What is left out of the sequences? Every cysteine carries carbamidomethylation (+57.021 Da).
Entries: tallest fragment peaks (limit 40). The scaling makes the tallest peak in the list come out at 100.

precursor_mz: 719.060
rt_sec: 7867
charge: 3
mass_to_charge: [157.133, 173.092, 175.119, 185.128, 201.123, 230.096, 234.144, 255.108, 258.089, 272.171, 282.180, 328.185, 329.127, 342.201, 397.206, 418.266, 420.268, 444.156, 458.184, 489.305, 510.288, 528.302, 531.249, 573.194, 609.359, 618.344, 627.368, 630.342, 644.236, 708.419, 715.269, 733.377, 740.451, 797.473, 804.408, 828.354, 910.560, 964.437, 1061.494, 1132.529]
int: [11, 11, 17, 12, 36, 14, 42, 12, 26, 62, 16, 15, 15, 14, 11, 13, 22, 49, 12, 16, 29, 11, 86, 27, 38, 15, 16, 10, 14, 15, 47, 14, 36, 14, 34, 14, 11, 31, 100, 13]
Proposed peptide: LSVLDLVVALAPCADEAAISK [good]
Modified residues: only the fixed ones
Share of listed intensity explained: 70%
Bonds covered: 13 of 20
Species: Homo sapiens
Observed mass: 2154.158 Da
Stretches of unproven order: L1-S2, V3-D5, L6-V7, V8-A9, A18-I19, S20-K21
Labelled peaks: int(AL-CO) 157.133 | int(AL) 185.128 | b2 201.123 | int(PC-CO) 230.096 | y2 234.144 | int(PC) 258.089 | b3-H2O 282.180 | int(VLD) 328.185 | int(APC) 329.127 | int(LDL) 342.201 | y4 418.266 | int(PCAD) 444.156 | y5 489.305 | b5-H2O 510.288 | b5 528.302 | y10^2 531.249 | int(PCADE) 573.194 | y6 618.344 | int(PCADEA) 644.236 | y7 733.377 | b7 740.451 | y8 804.408 | b9 910.560 | y9 964.437 | y10 1061.494 | y11 1132.529

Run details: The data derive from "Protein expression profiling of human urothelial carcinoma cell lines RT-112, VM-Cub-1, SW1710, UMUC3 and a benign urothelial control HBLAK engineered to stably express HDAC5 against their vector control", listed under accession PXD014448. organism=Homo sapiens. Recorded for this sample: strain: RT-112; material: cultured cells; genotype: HDAC5 overexpression (lentiviral); health: urothelial carcinoma; medium: DMEM GlutaMAX with 10% fetal calf serum. Proteolytic enzyme: trypsin. Spectra from Q Exactive, fragmentation method HCD.